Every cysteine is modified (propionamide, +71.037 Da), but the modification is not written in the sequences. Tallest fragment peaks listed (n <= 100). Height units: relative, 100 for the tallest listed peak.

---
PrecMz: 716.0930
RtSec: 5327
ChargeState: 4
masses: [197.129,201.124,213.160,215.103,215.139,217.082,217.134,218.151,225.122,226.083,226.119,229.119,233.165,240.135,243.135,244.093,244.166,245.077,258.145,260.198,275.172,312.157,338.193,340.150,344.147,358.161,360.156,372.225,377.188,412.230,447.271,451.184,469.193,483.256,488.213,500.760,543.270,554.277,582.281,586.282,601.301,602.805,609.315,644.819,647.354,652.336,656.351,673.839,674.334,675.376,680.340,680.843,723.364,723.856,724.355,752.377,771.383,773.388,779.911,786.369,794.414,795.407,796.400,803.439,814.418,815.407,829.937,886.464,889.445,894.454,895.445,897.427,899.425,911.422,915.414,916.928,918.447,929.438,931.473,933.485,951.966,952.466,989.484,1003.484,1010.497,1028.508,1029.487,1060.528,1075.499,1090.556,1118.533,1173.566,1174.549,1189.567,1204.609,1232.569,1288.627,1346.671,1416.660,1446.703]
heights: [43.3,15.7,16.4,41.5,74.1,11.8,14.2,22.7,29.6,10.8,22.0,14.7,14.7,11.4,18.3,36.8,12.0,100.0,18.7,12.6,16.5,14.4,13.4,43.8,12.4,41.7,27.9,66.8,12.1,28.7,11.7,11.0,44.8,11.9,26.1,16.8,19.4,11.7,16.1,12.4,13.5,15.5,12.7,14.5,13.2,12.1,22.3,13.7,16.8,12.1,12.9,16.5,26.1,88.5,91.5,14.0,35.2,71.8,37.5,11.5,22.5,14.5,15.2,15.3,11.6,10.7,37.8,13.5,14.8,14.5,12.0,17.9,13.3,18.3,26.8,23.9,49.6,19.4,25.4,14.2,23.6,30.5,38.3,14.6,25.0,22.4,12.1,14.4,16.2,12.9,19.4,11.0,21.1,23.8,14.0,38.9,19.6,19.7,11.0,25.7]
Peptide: VDEFVTHSLPFDQINEAFDLMHAGK at M+1
Confidence in the match: 80%
Competing matches: VDEFVTHSLPFDQ(+0.98)INEAFDLMHAGK (5%)
Taxon: Bos taurus
Observed mass: 2860.343 Da (M+1 peak)
Annotated peaks (top candidate):
275.17 y3+
412.23 y4+
543.27 y5+
656.35 y6+
771.38 y7+
918.45 y8+
989.48 y9+
1118.53 y10+
1232.57 y11+
916.93 y16++
215.10 b2+
344.15 b3+
915.41 b8+
1028.51 b9+
258.15 y3-NH3+
377.19 y7-H2O++
786.37 y14-NH3++
897.43 b8-H2O+
1010.50 b9-H2O+
554.28 b10-H2O++
360.16 internal PFD
488.21 internal PFDQ
601.30 internal PFDQI

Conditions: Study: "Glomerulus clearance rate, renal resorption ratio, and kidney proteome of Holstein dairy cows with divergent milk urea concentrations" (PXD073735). The biological source of the sample is Bos taurus. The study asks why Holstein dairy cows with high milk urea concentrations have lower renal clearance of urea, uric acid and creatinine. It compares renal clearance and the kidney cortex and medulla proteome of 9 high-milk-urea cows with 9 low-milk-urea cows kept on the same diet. Sample details: strain: German Holstein; material: kidney cortex and medulla; medium: total mixed ration, 15% crude protein. Digested with trypsin. Instrument | Q Exactive HF.